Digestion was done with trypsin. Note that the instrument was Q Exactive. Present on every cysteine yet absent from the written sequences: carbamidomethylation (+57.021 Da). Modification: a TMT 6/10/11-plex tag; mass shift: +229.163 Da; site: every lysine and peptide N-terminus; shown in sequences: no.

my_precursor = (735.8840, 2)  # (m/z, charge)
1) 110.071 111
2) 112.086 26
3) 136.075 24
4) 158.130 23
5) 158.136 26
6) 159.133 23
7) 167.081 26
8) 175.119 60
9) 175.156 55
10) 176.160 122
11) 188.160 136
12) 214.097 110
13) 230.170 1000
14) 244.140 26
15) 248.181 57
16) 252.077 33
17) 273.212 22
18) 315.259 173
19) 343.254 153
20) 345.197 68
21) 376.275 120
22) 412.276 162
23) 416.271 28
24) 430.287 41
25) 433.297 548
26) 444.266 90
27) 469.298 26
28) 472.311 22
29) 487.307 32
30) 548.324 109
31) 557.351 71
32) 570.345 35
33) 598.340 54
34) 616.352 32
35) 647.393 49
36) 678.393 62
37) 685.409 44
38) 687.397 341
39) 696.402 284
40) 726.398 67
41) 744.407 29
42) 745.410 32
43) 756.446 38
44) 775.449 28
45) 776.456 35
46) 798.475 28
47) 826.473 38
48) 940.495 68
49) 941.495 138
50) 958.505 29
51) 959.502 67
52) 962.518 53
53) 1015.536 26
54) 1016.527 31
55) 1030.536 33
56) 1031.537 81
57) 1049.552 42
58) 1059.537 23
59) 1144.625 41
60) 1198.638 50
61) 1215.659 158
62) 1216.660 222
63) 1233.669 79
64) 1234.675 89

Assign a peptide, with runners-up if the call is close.
LS[+79.9663]GEQVDGK
Posterior probability: 0.99
Next best: nothing close

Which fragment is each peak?
230.170 intact tag
433.297 y2
315.259 a1
412.276 b2-H3PO4
343.254 b1
376.275 y1
548.324 y3
940.495 b7-H3PO4
726.398 b5-H3PO4
598.340 b4-H3PO4
647.393 y4
1030.536 y8-H3PO4
416.271 y2-NH3
775.449 y5
469.298 b3-H3PO4

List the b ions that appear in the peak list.
b1.